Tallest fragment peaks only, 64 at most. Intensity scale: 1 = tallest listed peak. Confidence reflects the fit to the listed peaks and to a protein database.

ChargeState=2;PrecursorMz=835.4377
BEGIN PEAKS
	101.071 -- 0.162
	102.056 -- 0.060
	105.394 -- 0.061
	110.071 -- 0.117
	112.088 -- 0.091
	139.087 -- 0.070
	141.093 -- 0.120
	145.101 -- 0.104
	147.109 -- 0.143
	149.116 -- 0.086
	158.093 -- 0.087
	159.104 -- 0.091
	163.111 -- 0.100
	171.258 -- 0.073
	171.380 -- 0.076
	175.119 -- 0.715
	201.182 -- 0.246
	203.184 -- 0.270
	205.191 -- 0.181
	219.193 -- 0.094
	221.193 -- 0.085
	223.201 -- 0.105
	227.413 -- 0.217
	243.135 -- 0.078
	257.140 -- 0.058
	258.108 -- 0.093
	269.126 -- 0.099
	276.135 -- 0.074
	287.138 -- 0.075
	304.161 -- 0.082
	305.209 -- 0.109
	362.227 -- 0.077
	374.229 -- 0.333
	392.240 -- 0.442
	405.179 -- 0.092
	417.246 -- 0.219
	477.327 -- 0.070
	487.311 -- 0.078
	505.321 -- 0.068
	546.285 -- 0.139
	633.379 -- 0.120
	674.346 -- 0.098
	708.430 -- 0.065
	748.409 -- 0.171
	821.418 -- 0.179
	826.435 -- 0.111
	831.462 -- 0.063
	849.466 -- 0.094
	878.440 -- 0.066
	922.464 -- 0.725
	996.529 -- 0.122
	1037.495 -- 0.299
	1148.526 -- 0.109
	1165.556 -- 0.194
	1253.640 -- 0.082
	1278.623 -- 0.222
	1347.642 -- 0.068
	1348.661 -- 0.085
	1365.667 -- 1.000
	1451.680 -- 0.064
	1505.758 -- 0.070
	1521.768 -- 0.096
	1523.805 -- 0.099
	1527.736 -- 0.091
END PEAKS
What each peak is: 175.119 (y1), 304.161 (y2), 417.246 (y3), 546.285 (y4), 674.346 (y5), 821.418 (y6), 922.464 (y7), 1037.495 (y8), 1165.556 (y9), 1278.623 (y10), 392.240 (b1), 505.321 (b2), 633.379 (b3), 748.409 (b4), 849.466 (b5), 996.529 (b6), 1253.640 (b8), 158.093 (y1-NH3), 287.138 (y2-NH3), 1148.526 (y9-NH3), 487.311 (b2-H2O), 831.462 (b5-H2O), 477.327 (a2), 826.435 (parent-H2O^2), 243.135 (int(EI)), 258.108 (int(QE)), 276.135 (int(FQ)), 405.179 (int(FQE)), 101.071 (immonium Q), 102.056 (immonium E), 112.088 (immonium R-NH3)
Match: [+304.2054]-SLQDTFQEIER, 99%
Formula: C65[13C]7H116N19[15N]O25
Error: -1.0 ppm
Matched intensity: 53%
Bond coverage: 10 of 10
Measured neutral mass: 1668.861 Da
Order not shown by the fragments: none

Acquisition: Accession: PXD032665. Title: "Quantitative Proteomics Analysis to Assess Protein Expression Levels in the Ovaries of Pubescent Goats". Organism: Capra hircus. Experimental condition: strain: Anhui white goat; material: ovary; itraq mix: prepubertal and pubertal ovaries. The enzyme used for digestion was trypsin. The instrument in this experiment was Q Exactive HF.